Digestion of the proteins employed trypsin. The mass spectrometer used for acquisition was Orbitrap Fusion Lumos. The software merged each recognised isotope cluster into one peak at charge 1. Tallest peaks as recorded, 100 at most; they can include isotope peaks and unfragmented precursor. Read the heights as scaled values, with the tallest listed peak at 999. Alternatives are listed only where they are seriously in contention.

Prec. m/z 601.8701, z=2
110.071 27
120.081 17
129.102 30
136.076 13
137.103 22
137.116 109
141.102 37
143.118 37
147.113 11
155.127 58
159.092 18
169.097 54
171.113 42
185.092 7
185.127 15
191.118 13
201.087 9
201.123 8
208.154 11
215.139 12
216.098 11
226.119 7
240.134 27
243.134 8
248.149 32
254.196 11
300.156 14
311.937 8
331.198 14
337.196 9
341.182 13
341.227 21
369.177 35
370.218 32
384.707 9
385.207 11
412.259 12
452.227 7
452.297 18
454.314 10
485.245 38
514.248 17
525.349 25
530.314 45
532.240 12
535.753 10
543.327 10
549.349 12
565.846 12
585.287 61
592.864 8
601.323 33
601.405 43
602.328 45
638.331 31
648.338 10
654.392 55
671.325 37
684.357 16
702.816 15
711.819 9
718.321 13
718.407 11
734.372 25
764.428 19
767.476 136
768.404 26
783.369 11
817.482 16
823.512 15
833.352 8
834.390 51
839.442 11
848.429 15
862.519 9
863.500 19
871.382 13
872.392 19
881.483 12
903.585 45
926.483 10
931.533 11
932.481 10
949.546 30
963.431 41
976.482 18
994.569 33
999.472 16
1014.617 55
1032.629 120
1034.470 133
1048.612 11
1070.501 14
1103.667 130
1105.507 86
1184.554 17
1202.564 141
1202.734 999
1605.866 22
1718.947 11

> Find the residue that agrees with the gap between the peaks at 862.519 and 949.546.
The gap amounts to 87.027; the matching residue is serine (S) at residue mass 87.032.

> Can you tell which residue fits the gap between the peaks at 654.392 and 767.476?
It works out to 113.084, which fits leucine or isoleucine (L/I) (residue mass 113.084).

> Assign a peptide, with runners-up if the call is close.
VAEK[+8.0142]LEALSVK[+8.0142] (prob. 0.99)

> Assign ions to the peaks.
137.116  y(1)-H2O
143.118  a(2)
155.127  y(1)
171.113  b(2)
254.196  y(2)
300.156  b(3)
337.196  AEK[+8.0142] internal
341.227  y(3)
452.297  y(8)^2
454.314  y(4)
525.349  y(5)
543.327  y(10)-H2O^2
549.349  b(5)
592.864  prec-H2O^2
654.392  y(6)
767.476  y(7)
862.519  b(8)
903.585  y(8)
931.533  b(9)-H2O
949.546  b(9)
1014.617  y(9)-H2O
1032.629  y(9)
1048.612  b(10)
1103.667  y(10)
1202.734  prec

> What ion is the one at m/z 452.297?
The signal at m/z 452.297 is annotated y(8)^2: the last 8 residues (KLEALSVK), charge 2+.